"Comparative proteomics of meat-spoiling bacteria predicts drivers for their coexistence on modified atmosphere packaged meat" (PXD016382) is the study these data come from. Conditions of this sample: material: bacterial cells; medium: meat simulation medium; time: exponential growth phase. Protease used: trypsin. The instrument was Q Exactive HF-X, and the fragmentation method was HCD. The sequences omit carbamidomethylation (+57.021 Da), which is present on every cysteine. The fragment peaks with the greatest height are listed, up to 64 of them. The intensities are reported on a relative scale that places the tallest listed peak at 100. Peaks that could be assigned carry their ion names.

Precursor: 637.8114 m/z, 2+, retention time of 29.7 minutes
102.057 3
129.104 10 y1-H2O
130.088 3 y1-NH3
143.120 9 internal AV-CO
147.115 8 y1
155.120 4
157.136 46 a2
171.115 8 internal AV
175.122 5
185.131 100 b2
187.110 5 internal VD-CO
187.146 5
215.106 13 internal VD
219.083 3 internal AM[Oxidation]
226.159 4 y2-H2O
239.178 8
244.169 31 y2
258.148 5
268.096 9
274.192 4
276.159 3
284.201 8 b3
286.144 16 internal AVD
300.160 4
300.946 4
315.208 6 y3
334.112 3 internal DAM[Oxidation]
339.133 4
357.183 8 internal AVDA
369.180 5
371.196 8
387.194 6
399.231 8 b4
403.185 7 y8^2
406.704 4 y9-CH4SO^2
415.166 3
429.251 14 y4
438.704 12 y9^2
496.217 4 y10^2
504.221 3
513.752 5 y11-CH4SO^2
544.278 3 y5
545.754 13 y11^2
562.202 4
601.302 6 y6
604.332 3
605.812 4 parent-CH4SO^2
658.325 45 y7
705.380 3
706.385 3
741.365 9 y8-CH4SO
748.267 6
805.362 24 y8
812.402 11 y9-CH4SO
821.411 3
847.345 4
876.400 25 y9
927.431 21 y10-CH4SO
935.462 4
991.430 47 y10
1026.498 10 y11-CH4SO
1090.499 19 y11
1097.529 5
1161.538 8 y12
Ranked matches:
* IAVDAM[Oxidation]GGDNAPK (prob. 90%)
Modifications: oxidation on M6 | Error: +8.6 ppm | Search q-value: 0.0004 | Protein match: Phosphate acyltransferase (plsX, A0AAW8R9F9) | Position in protein: 3-15